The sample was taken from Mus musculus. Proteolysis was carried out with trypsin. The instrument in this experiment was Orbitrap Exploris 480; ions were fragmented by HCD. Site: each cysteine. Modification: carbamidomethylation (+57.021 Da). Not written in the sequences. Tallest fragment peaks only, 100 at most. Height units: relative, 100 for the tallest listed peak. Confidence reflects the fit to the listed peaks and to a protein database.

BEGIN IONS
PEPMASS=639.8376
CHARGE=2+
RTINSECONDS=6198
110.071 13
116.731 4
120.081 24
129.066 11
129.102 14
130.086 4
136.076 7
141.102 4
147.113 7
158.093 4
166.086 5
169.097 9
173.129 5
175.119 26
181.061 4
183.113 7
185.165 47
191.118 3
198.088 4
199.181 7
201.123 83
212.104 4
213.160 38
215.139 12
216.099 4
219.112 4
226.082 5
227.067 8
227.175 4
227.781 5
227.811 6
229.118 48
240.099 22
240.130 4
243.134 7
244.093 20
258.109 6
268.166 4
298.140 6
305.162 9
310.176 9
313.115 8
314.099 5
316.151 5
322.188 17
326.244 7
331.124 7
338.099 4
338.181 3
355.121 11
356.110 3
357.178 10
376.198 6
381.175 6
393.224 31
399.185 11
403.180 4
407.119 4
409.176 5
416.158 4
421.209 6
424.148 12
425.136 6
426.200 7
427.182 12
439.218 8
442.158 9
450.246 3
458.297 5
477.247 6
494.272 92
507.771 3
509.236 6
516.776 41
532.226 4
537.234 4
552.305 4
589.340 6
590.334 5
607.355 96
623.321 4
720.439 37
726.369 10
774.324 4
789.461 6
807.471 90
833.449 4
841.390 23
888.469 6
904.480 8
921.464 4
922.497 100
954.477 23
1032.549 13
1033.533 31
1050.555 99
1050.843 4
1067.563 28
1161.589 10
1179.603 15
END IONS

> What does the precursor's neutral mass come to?
Using (m/z − 1.00728) × 2, the mass is 1277.661 Da.

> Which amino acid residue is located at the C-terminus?
Arginine [R].

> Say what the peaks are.
ion	m/z
y1+ +R	175.119
y2+ +F	322.188
y3+ +A	393.224
y4+ +T	494.272
y5+ +L	607.355
y6+ +L	720.439
y7+ +S	807.471
y8+ +D	922.497
y9+ +Q	1050.555
y10+ +E	1179.603
b2+ +VE	229.118
b3+ +Q	357.178
y1-NH3+	158.093
y2-NH3+	305.162
y3-NH3+	376.198
y4-NH3+	477.247
y5-H2O+	589.340
y5-NH3+	590.334
y7-H2O+	789.461
y8-H2O+	904.480
y9-H2O+	1032.549
y9-NH3+	1033.533
y9-H2O++	516.776
y10-H2O+	1161.589
a2+	201.123
int(AF-CO)	191.118
int(LL-CO)	199.181
int(LT)	215.139
int(QD-CO)	216.099
int(AF)	219.112
int(LL)	227.175
int(EQ-H2O)	240.099
int(QD)	244.093
int(EQ)	258.109
int(DSL-H2O)	298.140
int(QDS-H2O)	313.115
int(DSL)	316.151
int(QDS)	331.124
F immonium	120.081

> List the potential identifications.
VEQDSLLTAFR, probability 99%
Another precursor seems to contribute: IVLLDSSLEYK, 2+, precursor 640.36. Ions: y1+ 147.113, b2+ 213.160, y2+ 310.176, b3+ 326.244, y3+ 439.218, y4+ 552.305, y6+ 726.369, y7+ 841.390, y8+ 954.477, y9+ 1067.563